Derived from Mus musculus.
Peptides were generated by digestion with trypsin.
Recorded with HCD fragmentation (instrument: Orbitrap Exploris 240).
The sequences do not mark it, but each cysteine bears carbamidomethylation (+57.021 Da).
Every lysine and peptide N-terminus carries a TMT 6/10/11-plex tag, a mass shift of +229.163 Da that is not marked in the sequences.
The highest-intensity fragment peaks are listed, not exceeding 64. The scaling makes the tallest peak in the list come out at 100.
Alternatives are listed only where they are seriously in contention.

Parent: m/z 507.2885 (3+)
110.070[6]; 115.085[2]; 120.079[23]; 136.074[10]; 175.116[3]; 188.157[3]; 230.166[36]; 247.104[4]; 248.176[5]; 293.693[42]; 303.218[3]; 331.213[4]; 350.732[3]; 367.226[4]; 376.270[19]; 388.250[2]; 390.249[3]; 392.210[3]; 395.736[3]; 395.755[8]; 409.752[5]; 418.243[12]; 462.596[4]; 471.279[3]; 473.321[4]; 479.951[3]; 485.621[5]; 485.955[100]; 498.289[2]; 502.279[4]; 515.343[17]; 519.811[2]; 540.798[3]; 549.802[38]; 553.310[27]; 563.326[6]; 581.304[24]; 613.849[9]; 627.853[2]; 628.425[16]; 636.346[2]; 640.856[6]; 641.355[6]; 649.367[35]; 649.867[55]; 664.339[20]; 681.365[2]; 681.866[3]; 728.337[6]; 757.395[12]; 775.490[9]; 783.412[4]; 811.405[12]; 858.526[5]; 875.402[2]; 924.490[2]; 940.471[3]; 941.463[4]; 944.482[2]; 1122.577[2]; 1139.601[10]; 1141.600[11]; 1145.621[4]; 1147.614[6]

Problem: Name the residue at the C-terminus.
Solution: That is lysine (K).

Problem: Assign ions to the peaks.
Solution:
- y1 +K, 376.270
- b1 +T, 331.213
- b2 +S, 418.243
- b3 +Y, 581.304
- b4 +M[Oxidation], 728.337
- b5 +F, 875.402
- y2-NH3, 515.343
- y3-NH3, 628.425
- y4-NH3, 775.490
- y4-NH3 2+, 388.250
- b4-CH4SO, 664.339
- b5-CH4SO, 811.405
- b6-CH4SO, 924.490
- a1, 303.218
- a2, 390.249
- a3, 553.310
- parent-CH4SO 3+, 485.955
- immonium F, 120.079
- immonium Y, 136.074
- cleaved tag, 230.166

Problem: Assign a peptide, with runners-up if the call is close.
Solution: TSYM[Oxidation]FLRK (99%)

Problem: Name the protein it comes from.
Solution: [Pyruvate dehydrogenase (acetyl-transferring)] kinase isozyme 3, mitochondrial (Pdk3, Q922H2), residues 44 to 51.

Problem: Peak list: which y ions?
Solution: y1.

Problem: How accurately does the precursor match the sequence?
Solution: Using the theoretical m/z of 507.2951, one obtains an error of -13.0 ppm.

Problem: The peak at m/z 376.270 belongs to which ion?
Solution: The annotation at m/z 376.270 is y1, which stands for the last residue (K), charge 1+.